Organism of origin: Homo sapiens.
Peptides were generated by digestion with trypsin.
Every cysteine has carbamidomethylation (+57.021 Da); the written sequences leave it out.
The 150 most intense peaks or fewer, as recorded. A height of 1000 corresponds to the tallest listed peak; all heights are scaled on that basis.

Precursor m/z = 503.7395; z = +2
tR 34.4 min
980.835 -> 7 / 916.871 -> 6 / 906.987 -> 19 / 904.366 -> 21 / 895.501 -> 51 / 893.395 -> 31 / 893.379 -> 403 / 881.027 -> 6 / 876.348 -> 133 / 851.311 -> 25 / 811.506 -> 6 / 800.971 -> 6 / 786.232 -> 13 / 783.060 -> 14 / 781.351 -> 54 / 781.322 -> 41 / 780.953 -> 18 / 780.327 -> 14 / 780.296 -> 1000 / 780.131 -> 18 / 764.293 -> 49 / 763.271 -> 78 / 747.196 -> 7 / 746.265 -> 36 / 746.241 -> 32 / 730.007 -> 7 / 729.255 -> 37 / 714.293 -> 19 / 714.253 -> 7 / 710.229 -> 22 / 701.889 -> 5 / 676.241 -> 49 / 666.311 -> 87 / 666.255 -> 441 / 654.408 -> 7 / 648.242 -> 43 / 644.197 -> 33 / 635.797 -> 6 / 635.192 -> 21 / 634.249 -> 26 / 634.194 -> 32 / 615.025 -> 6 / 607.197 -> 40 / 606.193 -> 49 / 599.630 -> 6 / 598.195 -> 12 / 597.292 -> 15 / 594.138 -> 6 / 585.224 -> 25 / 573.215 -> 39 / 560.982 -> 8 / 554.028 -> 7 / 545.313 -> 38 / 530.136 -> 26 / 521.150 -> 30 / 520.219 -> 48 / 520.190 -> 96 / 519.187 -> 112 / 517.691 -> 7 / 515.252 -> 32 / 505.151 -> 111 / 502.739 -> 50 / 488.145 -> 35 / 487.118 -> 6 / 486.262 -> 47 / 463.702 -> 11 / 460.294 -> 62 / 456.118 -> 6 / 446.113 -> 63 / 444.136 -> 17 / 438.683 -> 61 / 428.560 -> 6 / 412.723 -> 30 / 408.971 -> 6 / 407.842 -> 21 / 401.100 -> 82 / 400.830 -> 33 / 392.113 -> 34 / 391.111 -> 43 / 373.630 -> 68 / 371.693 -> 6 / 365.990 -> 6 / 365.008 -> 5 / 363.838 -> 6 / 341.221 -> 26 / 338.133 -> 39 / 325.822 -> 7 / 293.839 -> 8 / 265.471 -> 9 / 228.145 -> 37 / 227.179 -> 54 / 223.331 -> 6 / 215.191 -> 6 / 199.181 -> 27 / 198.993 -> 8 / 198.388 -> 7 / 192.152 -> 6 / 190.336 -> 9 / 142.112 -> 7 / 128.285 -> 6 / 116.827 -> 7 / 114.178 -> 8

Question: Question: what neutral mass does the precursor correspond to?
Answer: It comes to 1005.464 Da, via (m/z − 1.00728) × 2.

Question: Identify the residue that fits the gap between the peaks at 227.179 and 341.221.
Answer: gap=114.042; residue=asparagine (N); residue mass=114.043

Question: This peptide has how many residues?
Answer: It has 7 residues.

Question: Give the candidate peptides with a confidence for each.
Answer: LLNFY(ph)EK
Estimated confidence: 95%
Other possibilities: none close

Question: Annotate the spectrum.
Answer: 519.187 = y3; 666.255 = y4; 780.296 = y5; 893.379 = y6; 227.179 = b2; 341.221 = b3; 648.242 = y4-H2O; 763.271 = y5-NH3; 876.348 = y6-NH3; 438.683 = y6-NH3^2; 714.293 = b5-NH3; 199.181 = a2; 505.151 = internal-NFY(ph); 634.194 = internal-NFY(ph)E; 635.192 = internal-NFY(ph)E iso1

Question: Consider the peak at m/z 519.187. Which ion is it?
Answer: m/z 519.187, ion y3, the last 3 residues (YEK), charge 1+.

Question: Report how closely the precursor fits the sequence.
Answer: That is an error of +7.1 ppm, since the calculated m/z is 503.7359.

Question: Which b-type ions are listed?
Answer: b2 and b3.

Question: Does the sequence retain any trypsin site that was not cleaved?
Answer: No missed cleavages.